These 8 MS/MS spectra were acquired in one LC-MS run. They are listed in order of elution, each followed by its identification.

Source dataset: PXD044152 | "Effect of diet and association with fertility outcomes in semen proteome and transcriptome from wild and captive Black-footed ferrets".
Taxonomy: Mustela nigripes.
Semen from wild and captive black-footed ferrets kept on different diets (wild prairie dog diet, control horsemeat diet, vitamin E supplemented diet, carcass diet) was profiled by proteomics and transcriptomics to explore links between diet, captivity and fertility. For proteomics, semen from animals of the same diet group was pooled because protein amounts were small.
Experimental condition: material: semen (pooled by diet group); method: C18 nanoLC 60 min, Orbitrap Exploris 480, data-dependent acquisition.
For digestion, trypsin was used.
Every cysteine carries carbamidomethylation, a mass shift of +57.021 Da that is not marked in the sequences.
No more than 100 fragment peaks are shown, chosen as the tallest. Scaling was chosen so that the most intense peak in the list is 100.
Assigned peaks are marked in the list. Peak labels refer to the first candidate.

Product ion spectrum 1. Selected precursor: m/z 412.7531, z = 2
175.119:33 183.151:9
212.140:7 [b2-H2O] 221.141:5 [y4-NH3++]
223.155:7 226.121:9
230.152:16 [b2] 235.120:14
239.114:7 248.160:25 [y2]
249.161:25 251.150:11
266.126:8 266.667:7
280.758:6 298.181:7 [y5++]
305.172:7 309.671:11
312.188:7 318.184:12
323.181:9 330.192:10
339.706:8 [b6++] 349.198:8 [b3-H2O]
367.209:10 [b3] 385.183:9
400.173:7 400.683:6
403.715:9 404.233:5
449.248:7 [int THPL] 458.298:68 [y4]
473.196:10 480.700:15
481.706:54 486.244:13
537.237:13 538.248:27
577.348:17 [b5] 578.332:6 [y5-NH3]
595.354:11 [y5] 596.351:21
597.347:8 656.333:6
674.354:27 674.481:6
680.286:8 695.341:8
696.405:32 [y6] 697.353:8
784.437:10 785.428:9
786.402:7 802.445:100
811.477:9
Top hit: KTHPLTK
Estimated probability: 98%
Runners-up: none found
Theoretical neutral mass: 823.4916 Da
Observed mass: 823.492 Da

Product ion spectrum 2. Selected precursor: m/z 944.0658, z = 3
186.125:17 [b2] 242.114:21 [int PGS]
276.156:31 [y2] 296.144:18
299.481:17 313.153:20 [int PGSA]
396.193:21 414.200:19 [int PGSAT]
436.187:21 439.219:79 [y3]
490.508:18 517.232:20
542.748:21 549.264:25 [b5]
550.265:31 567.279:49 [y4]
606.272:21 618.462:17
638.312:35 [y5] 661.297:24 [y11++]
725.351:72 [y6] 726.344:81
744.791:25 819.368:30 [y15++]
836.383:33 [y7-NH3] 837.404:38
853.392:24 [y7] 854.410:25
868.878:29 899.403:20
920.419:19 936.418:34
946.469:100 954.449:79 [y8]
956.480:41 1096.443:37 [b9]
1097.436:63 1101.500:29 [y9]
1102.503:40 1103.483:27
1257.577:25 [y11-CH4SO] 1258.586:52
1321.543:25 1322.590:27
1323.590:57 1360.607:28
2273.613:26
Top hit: GKDTFEEECPGSATGYM(+15.99)TQSAQYEK
Estimated probability: 98%
Runners-up: none found
Theoretical neutral mass: 2829.1746 Da
Observed mass: 2829.176 Da

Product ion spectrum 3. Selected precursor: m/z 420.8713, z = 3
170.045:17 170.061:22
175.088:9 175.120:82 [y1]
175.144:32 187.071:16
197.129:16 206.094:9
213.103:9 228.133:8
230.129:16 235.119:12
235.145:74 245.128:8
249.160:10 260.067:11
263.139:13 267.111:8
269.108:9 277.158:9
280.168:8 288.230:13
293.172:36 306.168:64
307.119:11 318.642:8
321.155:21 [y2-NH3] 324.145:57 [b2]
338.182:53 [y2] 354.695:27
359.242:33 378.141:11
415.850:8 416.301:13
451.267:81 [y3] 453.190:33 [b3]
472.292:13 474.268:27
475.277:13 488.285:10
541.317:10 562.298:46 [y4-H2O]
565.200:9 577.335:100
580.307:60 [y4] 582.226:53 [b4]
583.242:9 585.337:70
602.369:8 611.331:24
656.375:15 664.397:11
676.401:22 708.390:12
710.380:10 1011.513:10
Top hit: WHEEVELYR
Estimated probability: 99%
Runners-up: none found
Theoretical neutral mass: 1259.5935 Da
Observed mass: 1259.592 Da
Further peaks fit a co-eluting peptide: WAPELAR (2+), giving 359.242 is y3, 488.285 is y4, 585.337 is y5, 656.375 is y6

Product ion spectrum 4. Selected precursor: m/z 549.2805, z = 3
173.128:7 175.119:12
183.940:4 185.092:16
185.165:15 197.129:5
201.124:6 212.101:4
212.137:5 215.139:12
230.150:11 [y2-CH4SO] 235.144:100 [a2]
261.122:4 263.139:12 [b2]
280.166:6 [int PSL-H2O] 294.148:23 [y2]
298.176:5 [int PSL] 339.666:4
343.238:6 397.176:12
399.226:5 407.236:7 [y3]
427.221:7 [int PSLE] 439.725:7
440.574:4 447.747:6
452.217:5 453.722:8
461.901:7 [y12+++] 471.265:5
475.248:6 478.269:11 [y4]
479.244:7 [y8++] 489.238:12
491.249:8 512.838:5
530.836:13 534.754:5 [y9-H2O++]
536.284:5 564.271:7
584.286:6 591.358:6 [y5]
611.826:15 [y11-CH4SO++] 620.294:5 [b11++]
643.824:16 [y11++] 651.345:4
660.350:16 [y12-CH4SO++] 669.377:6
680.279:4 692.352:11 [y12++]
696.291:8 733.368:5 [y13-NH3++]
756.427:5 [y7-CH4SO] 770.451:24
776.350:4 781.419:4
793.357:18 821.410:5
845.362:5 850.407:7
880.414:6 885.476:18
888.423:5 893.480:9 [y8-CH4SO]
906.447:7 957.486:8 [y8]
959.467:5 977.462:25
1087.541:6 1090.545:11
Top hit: YVPSLEHNDIALM(+15.99)K
Estimated probability: 99%
Runners-up: none found
Theoretical neutral mass: 1644.8181 Da
Observed mass: 1644.820 Da

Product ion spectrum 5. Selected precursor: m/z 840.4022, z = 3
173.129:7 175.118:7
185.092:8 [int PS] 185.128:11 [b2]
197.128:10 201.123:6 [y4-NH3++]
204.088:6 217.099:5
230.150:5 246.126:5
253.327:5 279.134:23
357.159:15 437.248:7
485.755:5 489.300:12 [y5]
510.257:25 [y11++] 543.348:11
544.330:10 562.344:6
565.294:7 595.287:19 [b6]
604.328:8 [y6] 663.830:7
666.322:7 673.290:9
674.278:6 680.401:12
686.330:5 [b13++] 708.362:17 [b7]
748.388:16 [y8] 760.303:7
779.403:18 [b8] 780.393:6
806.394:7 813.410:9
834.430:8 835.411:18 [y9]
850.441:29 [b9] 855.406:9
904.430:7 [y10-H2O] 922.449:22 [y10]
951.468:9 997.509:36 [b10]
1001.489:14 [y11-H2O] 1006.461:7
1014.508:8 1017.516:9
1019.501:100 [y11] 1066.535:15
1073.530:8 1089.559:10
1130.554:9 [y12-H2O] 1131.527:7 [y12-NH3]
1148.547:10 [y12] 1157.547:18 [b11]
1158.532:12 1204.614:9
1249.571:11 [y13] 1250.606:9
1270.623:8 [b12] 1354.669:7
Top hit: LASGEHIAAFCLTEPSSGSDAASIK
Estimated probability: 90%
Runners-up: none found
Theoretical neutral mass: 2518.2010 Da
Observed mass: 2518.185 Da

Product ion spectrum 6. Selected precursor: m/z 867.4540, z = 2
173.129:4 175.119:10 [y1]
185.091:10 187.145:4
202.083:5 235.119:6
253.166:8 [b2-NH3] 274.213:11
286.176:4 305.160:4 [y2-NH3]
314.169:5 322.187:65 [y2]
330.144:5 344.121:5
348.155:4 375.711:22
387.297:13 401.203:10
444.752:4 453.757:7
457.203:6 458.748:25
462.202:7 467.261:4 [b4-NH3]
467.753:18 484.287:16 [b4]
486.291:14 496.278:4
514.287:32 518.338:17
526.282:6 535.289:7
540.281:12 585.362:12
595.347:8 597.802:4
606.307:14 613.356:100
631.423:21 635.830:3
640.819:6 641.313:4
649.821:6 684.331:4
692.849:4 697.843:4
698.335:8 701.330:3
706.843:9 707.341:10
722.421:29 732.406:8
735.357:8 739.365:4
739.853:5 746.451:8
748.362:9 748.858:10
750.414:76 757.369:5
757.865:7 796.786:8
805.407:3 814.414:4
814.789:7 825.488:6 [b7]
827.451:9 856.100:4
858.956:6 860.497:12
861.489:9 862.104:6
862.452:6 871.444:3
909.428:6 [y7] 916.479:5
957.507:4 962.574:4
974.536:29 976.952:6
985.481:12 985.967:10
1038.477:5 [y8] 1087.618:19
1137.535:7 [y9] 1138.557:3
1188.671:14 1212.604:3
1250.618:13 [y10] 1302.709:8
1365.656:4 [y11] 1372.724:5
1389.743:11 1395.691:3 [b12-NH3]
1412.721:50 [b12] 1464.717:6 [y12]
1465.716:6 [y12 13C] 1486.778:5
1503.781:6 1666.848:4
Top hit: IRVDIVENQVMDFR
Estimated probability: 99%
Runners-up: none found
Theoretical neutral mass: 1732.8930 Da
Observed mass: 1732.893 Da

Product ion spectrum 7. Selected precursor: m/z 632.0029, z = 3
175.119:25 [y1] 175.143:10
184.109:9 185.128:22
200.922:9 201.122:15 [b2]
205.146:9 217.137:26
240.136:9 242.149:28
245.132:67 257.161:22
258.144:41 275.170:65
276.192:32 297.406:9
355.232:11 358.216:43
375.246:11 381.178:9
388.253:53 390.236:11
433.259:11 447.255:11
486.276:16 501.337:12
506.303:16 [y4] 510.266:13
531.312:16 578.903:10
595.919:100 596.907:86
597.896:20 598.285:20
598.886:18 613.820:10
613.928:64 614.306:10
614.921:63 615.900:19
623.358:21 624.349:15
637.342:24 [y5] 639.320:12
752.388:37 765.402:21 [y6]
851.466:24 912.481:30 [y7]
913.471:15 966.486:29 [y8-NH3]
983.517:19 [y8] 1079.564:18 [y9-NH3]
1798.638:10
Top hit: LSPDSVAQLAFQMAFLR
Estimated probability: 90%
Runners-up: none found
Theoretical neutral mass: 1892.9819 Da
Observed mass: 1892.987 Da

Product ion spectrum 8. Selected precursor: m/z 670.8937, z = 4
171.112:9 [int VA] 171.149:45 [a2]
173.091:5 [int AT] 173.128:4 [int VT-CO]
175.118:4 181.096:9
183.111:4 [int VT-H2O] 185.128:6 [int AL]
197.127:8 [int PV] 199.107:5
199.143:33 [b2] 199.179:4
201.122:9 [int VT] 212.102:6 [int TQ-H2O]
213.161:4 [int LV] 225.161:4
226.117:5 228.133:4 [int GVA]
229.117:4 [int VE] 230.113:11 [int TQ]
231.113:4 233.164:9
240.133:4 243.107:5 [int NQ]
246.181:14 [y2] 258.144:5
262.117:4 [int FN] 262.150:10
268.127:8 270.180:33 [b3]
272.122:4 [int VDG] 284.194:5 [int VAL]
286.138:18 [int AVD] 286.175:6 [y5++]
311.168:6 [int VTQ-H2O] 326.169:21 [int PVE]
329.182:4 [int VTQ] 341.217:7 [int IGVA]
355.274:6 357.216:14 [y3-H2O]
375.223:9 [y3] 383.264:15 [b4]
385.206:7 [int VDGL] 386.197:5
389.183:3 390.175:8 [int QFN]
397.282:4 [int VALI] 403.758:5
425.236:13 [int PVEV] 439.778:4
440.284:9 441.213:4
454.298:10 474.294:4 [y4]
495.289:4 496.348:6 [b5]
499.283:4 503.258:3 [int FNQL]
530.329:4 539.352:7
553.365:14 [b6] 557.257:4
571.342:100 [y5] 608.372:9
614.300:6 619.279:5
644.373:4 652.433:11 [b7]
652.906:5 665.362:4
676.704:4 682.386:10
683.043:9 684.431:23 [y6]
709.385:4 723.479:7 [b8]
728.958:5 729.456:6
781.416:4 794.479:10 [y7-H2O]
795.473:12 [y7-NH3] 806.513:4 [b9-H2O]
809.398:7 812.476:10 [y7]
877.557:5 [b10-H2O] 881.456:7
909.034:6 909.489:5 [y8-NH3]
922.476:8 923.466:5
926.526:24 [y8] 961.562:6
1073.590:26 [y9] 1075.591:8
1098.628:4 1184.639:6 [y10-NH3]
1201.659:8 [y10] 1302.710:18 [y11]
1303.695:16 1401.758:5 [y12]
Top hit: VVALIGVATAVDGLVTQFNQLPVEVK
Estimated probability: 90%
Runners-up: none found
Theoretical neutral mass: 2679.5211 Da
Observed mass: 2679.546 Da